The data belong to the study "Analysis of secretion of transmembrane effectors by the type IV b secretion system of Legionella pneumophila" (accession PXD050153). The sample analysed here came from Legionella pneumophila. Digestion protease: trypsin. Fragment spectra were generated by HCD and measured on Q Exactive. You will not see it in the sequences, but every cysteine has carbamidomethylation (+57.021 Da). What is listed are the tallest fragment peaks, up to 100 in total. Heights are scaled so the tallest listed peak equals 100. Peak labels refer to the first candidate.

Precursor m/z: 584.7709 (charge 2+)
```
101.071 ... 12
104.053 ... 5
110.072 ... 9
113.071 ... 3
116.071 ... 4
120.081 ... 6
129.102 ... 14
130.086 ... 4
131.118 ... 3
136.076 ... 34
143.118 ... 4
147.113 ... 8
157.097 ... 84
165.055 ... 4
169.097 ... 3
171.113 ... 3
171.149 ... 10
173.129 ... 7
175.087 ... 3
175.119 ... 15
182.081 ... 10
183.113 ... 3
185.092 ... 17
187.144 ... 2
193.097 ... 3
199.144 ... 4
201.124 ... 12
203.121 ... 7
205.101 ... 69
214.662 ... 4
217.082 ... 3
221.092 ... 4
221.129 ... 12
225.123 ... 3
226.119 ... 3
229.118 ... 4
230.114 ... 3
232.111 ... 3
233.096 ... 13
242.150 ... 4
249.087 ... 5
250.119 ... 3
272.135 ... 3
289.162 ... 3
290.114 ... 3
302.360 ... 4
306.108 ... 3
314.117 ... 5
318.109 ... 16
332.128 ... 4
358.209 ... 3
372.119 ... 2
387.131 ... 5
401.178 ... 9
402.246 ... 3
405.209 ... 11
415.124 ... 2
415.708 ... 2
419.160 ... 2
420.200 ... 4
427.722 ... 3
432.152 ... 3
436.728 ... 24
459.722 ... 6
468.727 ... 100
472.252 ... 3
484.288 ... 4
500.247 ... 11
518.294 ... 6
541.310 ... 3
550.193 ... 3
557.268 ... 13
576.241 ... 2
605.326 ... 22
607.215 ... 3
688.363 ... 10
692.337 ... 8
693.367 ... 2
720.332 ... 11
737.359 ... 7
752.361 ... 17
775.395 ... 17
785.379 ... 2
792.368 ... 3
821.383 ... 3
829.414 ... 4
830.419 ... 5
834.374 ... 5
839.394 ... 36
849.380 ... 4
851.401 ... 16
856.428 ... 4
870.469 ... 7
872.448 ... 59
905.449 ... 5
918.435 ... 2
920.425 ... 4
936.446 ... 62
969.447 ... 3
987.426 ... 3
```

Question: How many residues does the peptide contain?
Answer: Number of residues: 10.

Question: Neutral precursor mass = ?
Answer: With 1.00728 as the proton mass, (m/z − 1.00728) × 2 = 1167.527 Da.

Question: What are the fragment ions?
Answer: y1 = 175.119, y3 = 405.209, y4 = 518.294, y5 = 605.326, y6 = 752.361, y7 = 839.394, y7^2+ = 420.200, y8 = 936.446, y8^2+ = 468.727, b2 = 233.096, y6-64 = 688.363, y7-64 = 775.395, y7-18 = 821.383, y8-64 = 872.448, y8-18 = 918.435, y8-64^2+ = 436.728, y8-18^2+ = 459.722, a2 = 205.101, internal PSM(+15.99)-18 = 314.117, internal PSM(+15.99) = 332.128, internal PSM(+15.99)S = 419.160, immonium M = 104.053

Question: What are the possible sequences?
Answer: TMPSM(+15.99)SITER
Confidence in the match: 0.99

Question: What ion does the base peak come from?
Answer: That's y8^2+ at m/z 468.727, in other words the last 8 residues (PSMSITER), charge 2+.

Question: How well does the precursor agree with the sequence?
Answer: Using the theoretical m/z of 584.7705, one obtains an error of +0.7 ppm.

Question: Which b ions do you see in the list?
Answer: b2.

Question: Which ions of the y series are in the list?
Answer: y1, y3, y4, y5, y6, y7 and y8.